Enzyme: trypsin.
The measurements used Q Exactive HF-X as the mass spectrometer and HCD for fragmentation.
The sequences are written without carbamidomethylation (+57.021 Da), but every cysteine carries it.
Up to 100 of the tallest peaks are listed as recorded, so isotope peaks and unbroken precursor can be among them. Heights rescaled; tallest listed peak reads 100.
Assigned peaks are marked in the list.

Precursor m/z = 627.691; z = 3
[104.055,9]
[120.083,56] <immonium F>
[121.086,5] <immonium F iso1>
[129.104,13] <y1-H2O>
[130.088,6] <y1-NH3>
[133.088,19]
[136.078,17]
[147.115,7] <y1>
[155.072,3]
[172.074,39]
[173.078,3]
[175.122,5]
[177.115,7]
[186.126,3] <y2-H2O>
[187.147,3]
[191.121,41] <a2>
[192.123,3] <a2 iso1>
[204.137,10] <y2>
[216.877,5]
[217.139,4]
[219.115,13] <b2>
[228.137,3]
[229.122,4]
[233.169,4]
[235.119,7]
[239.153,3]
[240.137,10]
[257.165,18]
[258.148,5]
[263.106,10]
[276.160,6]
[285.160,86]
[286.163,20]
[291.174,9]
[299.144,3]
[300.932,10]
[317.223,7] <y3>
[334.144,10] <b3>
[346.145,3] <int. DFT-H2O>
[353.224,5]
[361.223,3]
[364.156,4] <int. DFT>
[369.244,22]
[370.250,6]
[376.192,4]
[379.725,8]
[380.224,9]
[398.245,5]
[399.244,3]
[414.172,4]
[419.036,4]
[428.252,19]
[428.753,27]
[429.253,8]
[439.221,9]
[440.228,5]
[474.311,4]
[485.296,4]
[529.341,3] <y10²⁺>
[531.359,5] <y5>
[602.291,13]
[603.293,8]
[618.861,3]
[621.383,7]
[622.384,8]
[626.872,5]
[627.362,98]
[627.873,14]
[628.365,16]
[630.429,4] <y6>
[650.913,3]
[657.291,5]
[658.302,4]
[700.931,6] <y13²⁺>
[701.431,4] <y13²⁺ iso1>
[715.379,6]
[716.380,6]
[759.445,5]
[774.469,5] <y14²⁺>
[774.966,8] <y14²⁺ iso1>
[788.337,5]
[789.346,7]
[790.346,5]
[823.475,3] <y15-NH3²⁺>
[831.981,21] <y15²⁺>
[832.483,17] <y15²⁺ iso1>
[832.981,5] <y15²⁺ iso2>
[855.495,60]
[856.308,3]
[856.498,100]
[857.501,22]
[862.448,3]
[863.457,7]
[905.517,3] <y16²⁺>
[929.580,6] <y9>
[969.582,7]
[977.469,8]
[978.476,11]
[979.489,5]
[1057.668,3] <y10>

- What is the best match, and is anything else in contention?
  AFDFTLEKGEIVTLIGK (secure)
Further peaks fit a co-eluting peptide: DKSYYMLDFLYYEK, 3+, precursor 626.64. Ions: y2 at 276.160, y3 at 439.221, y4 at 602.291, y5 at 715.379, b6 at 788.337, y6 at 862.448, y7 at 977.469